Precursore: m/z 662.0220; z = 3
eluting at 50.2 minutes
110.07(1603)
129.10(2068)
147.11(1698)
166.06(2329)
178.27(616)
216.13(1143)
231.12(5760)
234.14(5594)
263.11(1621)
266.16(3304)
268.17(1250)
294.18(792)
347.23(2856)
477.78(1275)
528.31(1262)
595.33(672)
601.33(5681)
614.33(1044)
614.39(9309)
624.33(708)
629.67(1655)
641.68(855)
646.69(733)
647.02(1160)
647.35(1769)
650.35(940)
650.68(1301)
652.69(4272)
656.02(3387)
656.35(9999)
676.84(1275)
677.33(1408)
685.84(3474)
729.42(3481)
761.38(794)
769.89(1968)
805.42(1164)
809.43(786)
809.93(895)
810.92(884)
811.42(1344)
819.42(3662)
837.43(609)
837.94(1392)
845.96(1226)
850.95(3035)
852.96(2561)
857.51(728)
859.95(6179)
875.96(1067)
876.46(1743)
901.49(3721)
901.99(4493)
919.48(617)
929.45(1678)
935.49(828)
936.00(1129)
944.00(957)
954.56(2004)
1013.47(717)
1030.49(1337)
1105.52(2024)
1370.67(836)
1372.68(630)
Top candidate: KHPPVE[-18.0106]SGDTPKDPAVISK 45%; alternatively KHPPVES[-18.0106]GDTPKDPAVISK 35%; alternatively KHPPVESGD[-18.0106]TPKDPAVISK 5%
Too few site-determining ions to place the modification firmly.
Taxon: Homo sapiens | Observed mass: 1983.044 Da
Ions assigned for the leading candidate:
precursor-NH3^3 656.35
y6 614.39
y17^2 859.95
y2 234.14
b16^2 819.42
y7 729.42
b13^2 685.84
precursor-H2O^3 656.02
b2 266.16
y17-H2O^2 850.95
y3 347.23
y1-H2O 129.10
y9 954.56
b15^2 769.89
b17^2 M+1 876.46
y1 147.11
b9 929.45
imm. H 110.07
b13-H2O^2 M+1 677.33
b10 1030.49
y9^2 477.78
b13-H2O^2 676.84
y10^2 528.31
internal-PAV 268.17
y2-H2O 216.13
b17^2 875.96
y12^2 614.33
b13 1370.67
b15-NH3^2 761.38
internal-PPV 294.18
y8 857.51
b10-NH3 1013.47
b18^2 919.48

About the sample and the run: Sample origin: Homo sapiens. Sample conditions: material: recombinant DNMT3A1 (1-427) in complex with H3Kc36me2 nucleosomes; treatment: EDC/sulfo-NHS cross-linking; extract: gel bands above DNMT3A1 1-427, tryptic digest. Peptides were generated by digestion with trypsin. Analysis was carried out on Orbitrap Fusion Lumos.